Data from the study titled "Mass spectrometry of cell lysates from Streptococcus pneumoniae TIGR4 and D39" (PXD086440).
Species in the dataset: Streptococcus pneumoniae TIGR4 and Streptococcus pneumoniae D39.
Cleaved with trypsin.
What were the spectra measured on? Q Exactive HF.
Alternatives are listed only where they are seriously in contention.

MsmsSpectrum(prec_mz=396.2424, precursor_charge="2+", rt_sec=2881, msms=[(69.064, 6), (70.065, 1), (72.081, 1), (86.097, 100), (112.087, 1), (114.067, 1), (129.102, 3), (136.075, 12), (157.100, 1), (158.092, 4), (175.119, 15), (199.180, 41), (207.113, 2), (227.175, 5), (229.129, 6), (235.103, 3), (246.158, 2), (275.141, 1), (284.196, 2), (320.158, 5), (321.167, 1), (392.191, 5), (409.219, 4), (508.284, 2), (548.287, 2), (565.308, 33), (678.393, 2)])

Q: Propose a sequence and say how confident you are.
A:
* IIGVYAR (confidence 99%)

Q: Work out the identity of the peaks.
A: V immonium (72.08), L/I immonium (86.10), R-NH3 immonium (112.09), Y immonium (136.08), y(1)-NH3 (158.09), y(1) (175.12), a(2) (199.18), b(2) (227.18), y(2)-NH3 (229.13), y(2) (246.16), b(3) (284.20), internal GVY (320.16), y(3)-NH3 (392.19), y(3) (409.22), y(4) (508.28), y(5)-NH3 (548.29), y(5) (565.31), y(6) (678.39)

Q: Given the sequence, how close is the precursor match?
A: Against the calculated m/z of 396.2423, the error is +0.2 ppm.